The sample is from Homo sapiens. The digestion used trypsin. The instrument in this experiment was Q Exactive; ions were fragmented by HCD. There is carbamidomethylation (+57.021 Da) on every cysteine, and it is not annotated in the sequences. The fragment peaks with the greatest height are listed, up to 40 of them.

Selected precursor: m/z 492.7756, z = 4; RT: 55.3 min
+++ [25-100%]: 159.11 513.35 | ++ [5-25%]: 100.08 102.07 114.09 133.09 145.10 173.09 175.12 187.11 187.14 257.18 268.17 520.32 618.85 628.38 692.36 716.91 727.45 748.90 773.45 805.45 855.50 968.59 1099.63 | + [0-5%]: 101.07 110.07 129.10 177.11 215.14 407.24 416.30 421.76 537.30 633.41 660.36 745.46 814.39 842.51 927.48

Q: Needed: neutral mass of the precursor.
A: From (m/z − 1.00728) × 4 we get 1967.073 Da.

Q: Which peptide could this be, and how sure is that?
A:
1. SVATLLM[Oxidation]HMLQVDPLKR: 0.98

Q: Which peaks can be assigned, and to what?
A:
m/z 159.11: a2
m/z 513.35: y4
m/z 187.11: b2
m/z 257.18: y4²⁺
m/z 628.38: y5
m/z 968.59: y8
m/z 187.14: TL-CO internal
m/z 727.45: y6
m/z 618.85: y10²⁺
m/z 855.50: y7
m/z 145.10: AT-CO internal
m/z 748.90: y12²⁺
m/z 175.12: y1
m/z 805.45: y13²⁺
m/z 173.09: AT internal
m/z 716.91: y12-CH4SO²⁺
m/z 1099.63: y9
m/z 692.36: y11²⁺
m/z 773.45: y13-CH4SO²⁺
m/z 660.36: y11-CH4SO²⁺
m/z 416.30: y3
m/z 537.30: y13³⁺
m/z 215.14: TL internal
m/z 110.07: imm H
m/z 101.07: imm Q

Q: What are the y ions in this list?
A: y1, y3, y4, y5, y6, y7, y8, y9, y10, y11, y12 and y13.

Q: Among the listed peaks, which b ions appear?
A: b2.

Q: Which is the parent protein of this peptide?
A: 5'-AMP-activated protein kinase catalytic subunit alpha-2 (PRKAA2, P54646), residues 240 to 256.